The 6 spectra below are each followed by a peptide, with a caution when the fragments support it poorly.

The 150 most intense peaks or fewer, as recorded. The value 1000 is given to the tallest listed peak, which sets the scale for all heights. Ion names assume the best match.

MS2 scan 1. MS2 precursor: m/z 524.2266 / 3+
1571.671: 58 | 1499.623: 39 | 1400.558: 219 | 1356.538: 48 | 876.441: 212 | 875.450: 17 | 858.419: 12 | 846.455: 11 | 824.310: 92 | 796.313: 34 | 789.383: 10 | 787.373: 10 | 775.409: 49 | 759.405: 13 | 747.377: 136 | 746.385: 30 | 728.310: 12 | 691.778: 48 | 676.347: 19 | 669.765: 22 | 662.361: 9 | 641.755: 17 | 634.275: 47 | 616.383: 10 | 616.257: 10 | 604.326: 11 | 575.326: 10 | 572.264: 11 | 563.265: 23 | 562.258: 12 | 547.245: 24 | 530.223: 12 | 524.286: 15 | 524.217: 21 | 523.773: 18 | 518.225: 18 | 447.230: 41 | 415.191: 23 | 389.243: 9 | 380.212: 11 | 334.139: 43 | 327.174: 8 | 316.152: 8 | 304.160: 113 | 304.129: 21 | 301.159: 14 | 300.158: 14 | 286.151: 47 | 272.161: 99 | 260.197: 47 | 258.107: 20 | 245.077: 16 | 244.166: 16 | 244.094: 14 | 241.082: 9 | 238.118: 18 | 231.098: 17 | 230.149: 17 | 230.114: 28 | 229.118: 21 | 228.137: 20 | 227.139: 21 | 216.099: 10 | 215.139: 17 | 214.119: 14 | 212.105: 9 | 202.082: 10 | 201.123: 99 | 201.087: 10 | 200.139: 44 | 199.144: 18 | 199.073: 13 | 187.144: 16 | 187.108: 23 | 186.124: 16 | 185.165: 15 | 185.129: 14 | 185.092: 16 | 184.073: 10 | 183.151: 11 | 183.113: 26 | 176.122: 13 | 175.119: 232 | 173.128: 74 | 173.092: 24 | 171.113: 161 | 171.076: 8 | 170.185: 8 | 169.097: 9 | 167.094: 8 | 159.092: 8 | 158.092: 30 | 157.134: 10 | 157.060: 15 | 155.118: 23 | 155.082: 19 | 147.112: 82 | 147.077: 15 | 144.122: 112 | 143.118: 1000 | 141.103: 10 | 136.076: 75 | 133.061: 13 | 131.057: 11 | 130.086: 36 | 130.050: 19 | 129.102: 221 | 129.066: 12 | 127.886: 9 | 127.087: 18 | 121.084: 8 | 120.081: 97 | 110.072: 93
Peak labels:
175.12 → y1+ +R
304.16 → y2+ +E
547.25 → y4+ +NE
634.28 → y5+ +S
1400.56 → y12+
1499.62 → y13+ +V
171.11 → b2+ +AV
272.16 → b3+ +T
824.31 → b8+
158.09 → y1-NH3+
286.15 → y2-H2O+
415.19 → y3-H2O+
530.22 → y4-NH3+
616.26 → y5-H2O+
641.76 → y11-NH3++
691.78 → y12-H2O++
143.12 → a2+
244.17 → a3+
796.31 → a8+
518.23 → parent-H2O+++
129.07 → int GA
173.09 → int AE-CO
173.13 → int VT-CO
183.11 → int VT-H2O
184.07 → int SN-H2O
201.09 → int AE
201.12 → int VT
202.08 → int SN
216.10 → int NE-CO
244.09 → int NE
258.11 → int GAE
144.12 → a2+ 13C
176.12 → y1+ 13C
Candidate: AVTEQGAELSNEER, carrying a calcium ion in place of two protons (+37.947 Da) at an undetermined site (strong, 90%)
Measured neutral mass: 1569.658 Da

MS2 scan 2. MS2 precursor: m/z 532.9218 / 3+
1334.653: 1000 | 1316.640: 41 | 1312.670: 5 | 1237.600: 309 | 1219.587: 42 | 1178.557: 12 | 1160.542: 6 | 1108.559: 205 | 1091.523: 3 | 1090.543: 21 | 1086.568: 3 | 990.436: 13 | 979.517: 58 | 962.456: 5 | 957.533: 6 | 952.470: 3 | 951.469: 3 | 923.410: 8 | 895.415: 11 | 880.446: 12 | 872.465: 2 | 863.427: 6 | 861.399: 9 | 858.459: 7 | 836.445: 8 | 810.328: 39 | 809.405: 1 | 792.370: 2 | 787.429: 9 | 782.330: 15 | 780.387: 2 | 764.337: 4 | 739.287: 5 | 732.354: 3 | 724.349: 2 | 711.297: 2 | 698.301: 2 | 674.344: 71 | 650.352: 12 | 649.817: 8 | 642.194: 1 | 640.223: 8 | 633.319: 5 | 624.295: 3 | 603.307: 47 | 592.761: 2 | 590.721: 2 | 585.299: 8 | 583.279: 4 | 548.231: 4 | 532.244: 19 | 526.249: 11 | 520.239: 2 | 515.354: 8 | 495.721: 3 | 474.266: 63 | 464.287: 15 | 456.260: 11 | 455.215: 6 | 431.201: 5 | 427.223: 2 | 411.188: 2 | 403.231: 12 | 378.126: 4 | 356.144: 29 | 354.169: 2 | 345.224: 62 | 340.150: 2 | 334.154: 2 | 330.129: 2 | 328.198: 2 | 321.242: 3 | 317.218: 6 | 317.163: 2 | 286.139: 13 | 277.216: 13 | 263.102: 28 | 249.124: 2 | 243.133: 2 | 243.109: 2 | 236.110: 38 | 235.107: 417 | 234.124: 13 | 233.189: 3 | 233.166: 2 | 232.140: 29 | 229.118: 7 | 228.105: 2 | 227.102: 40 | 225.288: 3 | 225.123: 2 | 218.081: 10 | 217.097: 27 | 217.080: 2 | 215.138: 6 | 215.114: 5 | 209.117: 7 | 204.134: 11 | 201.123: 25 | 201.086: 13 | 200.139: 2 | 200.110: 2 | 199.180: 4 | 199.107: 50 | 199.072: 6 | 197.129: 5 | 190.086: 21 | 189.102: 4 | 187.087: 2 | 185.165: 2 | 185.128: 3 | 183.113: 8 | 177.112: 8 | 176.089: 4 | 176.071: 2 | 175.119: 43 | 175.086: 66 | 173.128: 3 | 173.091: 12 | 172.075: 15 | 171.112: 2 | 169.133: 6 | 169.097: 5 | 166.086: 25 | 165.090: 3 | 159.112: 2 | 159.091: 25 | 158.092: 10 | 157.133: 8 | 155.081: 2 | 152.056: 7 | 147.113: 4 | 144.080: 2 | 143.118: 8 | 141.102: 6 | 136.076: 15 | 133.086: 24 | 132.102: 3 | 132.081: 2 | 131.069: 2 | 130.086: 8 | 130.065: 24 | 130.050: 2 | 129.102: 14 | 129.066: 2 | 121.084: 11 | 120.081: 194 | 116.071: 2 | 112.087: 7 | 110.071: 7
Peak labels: none
Candidate: no confident match
Measured neutral mass: 1595.744 Da

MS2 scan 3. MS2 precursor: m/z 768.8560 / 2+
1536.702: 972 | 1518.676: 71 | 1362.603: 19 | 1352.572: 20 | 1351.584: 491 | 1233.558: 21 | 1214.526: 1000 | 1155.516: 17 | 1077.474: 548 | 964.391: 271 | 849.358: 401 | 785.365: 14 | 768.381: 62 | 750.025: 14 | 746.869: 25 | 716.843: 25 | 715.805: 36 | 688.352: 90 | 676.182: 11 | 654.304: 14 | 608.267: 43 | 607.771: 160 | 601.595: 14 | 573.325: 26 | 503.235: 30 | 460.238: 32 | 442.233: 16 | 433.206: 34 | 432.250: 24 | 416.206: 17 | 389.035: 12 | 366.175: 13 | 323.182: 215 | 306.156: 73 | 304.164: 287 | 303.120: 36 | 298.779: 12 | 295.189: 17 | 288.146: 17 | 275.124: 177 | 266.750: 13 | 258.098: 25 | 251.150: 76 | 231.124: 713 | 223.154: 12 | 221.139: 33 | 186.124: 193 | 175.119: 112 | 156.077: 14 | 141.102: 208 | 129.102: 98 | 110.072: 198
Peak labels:
175.12 → y1+ +R
304.16 → y2+ +E
433.21 → y3+ +E
849.36 → y7+
964.39 → y8+ +D
1077.47 → y9+ +L
1214.53 → y10+ +H
607.77 → y10++
1351.58 → y11+ +H
186.12 → b1+ +(cam)-K
323.18 → b2+ +H
460.24 → b3+ +H
573.33 → b4+ +L
688.35 → b5+ +D
1233.56 → b10+
1362.60 → b11+ +E
306.16 → b2-NH3+
442.23 → b3-H2O+
295.19 → a2+
432.25 → a3+
1536.70 → parent+
223.15 → int HL-CO
251.15 → int HL
275.12 → int HH
366.18 → int HLD
503.24 → int HHLD
110.07 → Imm-H
608.27 → y10++ 13C
Candidate: (cam)-KHHLDGETEEER (weak, 60%) or K(cam)HHLDGETEEER (very weak, 20%) or KH(cam)HLDGETEEER (very weak, 10%)
Measured neutral mass: 1535.697 Da

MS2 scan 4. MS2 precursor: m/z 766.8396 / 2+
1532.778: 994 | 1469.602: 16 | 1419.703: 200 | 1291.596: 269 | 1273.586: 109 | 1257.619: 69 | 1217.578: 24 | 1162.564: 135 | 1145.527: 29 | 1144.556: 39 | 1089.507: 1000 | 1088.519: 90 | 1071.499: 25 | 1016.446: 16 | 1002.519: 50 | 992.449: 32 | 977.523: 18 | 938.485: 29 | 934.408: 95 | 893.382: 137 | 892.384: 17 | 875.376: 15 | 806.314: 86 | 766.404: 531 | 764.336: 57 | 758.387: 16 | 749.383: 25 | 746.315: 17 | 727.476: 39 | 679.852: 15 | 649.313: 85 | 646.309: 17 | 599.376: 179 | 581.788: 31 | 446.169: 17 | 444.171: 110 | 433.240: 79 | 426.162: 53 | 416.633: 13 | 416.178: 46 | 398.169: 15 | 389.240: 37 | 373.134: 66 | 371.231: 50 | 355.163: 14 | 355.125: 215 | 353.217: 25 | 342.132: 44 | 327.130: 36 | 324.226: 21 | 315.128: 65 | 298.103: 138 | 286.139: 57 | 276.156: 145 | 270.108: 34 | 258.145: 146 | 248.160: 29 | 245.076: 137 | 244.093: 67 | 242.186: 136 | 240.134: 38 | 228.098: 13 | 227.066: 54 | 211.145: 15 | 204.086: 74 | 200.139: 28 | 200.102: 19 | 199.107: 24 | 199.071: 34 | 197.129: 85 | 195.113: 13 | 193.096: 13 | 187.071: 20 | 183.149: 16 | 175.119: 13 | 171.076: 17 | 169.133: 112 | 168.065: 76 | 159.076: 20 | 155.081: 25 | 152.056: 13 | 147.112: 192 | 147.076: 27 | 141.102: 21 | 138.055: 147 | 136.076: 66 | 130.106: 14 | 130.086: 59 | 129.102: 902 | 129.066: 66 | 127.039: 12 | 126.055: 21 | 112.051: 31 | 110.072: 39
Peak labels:
147.11 → y1+ +K
248.16 → y2+ +T
433.24 → y4+ +GQ
649.31 → y6+ +SQ(deam)
764.34 → y7+ +D
893.38 → y8+ +E
992.45 → y9+ +V
1089.51 → y10+ +P
245.08 → b2+ +ED
373.13 → b4+ +AG
444.17 → b5+ +A
129.10 → y1-H2O+
130.09 → y1-NH3+
875.38 → y8-H2O+
1071.50 → y10-H2O+
227.07 → b2-H2O+
298.10 → b3-H2O+
355.13 → b4-H2O+
426.16 → b5-H2O+
416.18 → a5+
200.10 → int AGA
244.09 → int DAG
315.13 → int Q(deam)GQ
130.11 → y1-H2O+ 13C
Candidate: EDAGAPVEDSQ(deam)GQTK (strong, 95%)
Formula: C61H97N17O29; Theoretical neutral mass: 1531.6638 Da; Measured neutral mass: 1531.665 Da

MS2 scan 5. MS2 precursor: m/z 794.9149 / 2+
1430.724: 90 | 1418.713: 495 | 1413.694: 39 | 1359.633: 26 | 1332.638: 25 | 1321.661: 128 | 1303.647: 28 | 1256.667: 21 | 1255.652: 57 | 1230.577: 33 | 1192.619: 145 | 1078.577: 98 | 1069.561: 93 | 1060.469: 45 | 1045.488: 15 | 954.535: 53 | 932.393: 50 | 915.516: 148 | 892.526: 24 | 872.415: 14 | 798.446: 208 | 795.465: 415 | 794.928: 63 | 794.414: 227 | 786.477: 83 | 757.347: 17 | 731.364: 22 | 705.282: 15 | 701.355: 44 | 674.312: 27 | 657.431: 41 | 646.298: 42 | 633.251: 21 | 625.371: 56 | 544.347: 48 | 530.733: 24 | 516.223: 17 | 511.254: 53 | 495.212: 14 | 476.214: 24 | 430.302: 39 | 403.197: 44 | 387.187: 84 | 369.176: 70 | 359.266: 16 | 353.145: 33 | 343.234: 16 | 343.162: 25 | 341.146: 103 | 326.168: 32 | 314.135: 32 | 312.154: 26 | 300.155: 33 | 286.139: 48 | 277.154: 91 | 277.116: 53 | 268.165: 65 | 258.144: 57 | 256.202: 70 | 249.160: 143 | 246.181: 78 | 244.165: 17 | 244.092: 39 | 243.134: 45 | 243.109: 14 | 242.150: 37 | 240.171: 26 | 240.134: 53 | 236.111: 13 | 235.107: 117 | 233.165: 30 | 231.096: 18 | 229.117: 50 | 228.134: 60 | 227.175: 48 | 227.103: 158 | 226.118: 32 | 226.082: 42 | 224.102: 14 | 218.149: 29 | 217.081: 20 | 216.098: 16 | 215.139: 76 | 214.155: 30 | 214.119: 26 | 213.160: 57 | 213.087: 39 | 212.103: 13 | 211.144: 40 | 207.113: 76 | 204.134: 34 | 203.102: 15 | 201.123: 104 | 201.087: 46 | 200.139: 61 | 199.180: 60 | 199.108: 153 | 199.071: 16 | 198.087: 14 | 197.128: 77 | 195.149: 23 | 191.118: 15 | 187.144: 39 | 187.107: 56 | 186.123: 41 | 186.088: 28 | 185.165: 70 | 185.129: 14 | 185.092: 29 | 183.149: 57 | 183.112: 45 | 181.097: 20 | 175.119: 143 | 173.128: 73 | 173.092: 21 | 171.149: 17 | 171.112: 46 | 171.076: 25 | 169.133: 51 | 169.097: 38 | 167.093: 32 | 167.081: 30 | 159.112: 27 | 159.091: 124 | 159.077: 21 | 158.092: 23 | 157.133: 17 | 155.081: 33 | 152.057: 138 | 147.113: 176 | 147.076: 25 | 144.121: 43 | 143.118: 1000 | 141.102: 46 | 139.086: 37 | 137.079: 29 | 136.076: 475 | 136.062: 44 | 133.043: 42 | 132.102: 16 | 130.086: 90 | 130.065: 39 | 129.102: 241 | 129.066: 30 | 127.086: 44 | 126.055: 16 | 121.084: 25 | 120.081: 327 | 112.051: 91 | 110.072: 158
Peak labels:
147.11 → y1+ +K
246.18 → y2+ +V
359.27 → y3+ +L
430.30 → y4+ +A
544.35 → y5+ +N
657.43 → y6+ +L
786.48 → y7+ +E
915.52 → y8+ +E
1078.58 → y9+ +Y
1192.62 → y10+ +N
1321.66 → y11+ +E
1418.71 → y12+ +P
171.11 → b1+ +(cam)-L
268.17 → b2+ +P
511.25 → b4+ +EN
674.31 → b5+ +Y
932.39 → b7+ +EE
1045.49 → b8+ +L
1230.58 → b10+ +NA
129.10 → y1-H2O+
130.09 → y1-NH3+
1303.65 → y11-H2O+
701.36 → y12-NH3++
143.12 → a1+
240.17 → a2+
341.15 → int PEN
633.25 → int PENYE
136.08 → Imm-Y
137.08 → Imm-Y 13C
144.12 → a1+ 13C
Candidate: (cam)-LPENYEELNALVK (strong, 85%) or anything else (very weak, 15%)
Formula: C71H113N17O24; Theoretical neutral mass: 1587.8144 Da; Measured neutral mass: 1587.815 Da

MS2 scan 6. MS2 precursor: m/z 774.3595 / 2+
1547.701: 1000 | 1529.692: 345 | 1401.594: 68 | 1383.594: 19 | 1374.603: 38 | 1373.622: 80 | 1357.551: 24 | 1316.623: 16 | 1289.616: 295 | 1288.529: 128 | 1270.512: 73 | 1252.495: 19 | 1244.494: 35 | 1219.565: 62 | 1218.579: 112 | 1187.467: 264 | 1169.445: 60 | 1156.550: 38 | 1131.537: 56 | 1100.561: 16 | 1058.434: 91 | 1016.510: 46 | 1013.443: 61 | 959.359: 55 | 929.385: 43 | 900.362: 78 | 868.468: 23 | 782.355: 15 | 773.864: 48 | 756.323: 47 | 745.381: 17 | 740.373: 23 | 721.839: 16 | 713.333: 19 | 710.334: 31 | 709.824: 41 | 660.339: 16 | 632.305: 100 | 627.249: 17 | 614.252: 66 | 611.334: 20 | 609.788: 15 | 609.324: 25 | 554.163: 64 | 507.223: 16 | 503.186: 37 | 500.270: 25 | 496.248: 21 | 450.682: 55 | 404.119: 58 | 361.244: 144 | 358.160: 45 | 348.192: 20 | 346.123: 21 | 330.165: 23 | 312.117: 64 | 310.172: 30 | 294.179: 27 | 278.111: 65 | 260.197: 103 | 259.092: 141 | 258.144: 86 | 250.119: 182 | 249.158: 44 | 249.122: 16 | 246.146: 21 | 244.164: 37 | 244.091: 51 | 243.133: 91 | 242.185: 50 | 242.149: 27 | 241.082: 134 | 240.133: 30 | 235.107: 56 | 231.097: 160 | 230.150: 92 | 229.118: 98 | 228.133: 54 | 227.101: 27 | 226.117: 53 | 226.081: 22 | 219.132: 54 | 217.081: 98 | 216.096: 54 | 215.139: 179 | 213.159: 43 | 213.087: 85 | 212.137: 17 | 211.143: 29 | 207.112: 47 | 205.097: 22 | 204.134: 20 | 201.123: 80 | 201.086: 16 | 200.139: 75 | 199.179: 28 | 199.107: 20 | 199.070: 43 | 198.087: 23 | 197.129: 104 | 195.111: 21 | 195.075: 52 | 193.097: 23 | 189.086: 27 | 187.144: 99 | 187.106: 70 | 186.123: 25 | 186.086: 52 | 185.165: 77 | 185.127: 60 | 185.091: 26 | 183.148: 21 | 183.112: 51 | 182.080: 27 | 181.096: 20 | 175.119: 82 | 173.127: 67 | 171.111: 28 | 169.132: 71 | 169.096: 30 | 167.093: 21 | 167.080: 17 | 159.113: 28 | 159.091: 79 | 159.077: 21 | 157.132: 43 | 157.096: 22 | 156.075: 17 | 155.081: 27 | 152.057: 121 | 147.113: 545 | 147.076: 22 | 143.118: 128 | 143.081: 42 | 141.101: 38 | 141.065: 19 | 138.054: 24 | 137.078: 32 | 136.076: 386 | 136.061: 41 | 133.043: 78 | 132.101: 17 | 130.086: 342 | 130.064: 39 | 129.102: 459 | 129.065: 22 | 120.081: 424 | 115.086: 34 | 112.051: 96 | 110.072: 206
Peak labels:
147.11 → y1+ +K
260.20 → y2+ +I
361.24 → y3+ +T
611.33 → y5+ +LD(na)
740.37 → y6+ +E
1016.51 → y8+ +YL
1131.54 → y9+ +D
1218.58 → y10+ +S
609.79 → y10++
1289.62 → y11+ +A
709.82 → y12++ +E
259.09 → b2+ +EE
1187.47 → b10+
1288.53 → b11+ +T
1401.59 → b12+ +I
129.10 → y1-H2O+
130.09 → y1-NH3+
242.19 → y2-H2O+
241.08 → b2-H2O+
312.12 → b3-H2O+
1169.45 → b10-H2O+
1270.51 → b11-H2O+
1383.59 → b12-H2O+
231.10 → a2+
1547.70 → parent+
136.08 → Imm-Y
137.08 → Imm-Y 13C
Candidate: EEASDYLELDTIK with a sodium ion in place of a proton (+21.982 Da) (unlocalised) (strong, 90%)
Measured neutral mass: 1546.704 Da

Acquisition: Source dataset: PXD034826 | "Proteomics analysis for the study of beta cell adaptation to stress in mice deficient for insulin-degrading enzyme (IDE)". Organism: Mus musculus. Peptides were generated by digestion with trypsin. These spectra were measured on timsTOF. Charge deconvolution was applied to those fragments whose charge was readable.